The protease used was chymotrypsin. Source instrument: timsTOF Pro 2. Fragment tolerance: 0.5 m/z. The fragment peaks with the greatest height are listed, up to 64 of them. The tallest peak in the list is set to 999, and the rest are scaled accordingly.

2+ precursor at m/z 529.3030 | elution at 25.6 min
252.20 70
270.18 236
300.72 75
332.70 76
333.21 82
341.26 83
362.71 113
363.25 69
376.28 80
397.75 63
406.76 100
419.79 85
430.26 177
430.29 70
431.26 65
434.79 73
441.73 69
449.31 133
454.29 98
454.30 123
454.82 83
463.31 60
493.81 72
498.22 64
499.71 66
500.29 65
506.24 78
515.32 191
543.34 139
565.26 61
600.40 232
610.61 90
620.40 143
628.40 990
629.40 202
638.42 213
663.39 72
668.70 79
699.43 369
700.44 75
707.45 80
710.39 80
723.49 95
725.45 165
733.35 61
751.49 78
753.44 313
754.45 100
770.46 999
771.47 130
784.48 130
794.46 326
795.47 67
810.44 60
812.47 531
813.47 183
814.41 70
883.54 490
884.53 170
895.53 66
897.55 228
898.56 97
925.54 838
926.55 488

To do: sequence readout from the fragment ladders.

The precursor has m/z 529.3030 and charge 2+, which gives a neutral mass of 1056.591 Da.

y series read C-terminus first; origin at water plus a proton (19.018):
y? 333.21: +314.19 = a gap that may be K/Q + W (this step gives no order)
y? 430.26: +97.05 = P
y? 543.34: +113.08 = L/I
y? 699.43: +156.09 = R
y? 770.46: +71.03 = A
y? 883.54: +113.08 = L/I
End of the y ladder to MH+: 174.06 = maybe S + S

b ladder, read from the N-terminal end, beginning with a proton (1.007):
b? 515.32: +514.31 = a gap, left open
b? 628.40: +113.08 = L/I
b? 725.45: +97.05 = P
b? 812.47: +87.02 = S
b? 925.54: +113.07 = L/I
Remainder from the last b ion to MH+ minus water: 114.05 = N

What the steps support is [174.06]LARLPSLN; they leave the rest open. Leu and Ile weigh the same, so both are written L.

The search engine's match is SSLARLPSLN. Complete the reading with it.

Gap 174.06 -> SS (174.064)
Its calculated mass is 1056.593 Da, and the precursor gives 1056.591.

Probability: 99%
Peak identities: b3-H2O 270.18, y3 333.21, b4-H2O or y6-H2O++ 341.26, b8++ 406.76, y4 430.26, b5-NH3 498.22, b5 515.32, y5 543.34, a6 600.40, b6 628.40, b6 isotope 629.40, y6 699.43, y6 isotope 700.44, b7-H2O 707.45, b7 725.45, y7-NH3 753.44, y7-NH3 isotope 754.45, y7 770.46, y7 isotope 771.47, a8 784.48, b8-H2O 794.46, b8 812.47, b8 isotope 813.47, y8 883.54, y8 isotope 884.53, a9 897.55, b9 925.54, b9 isotope 926.55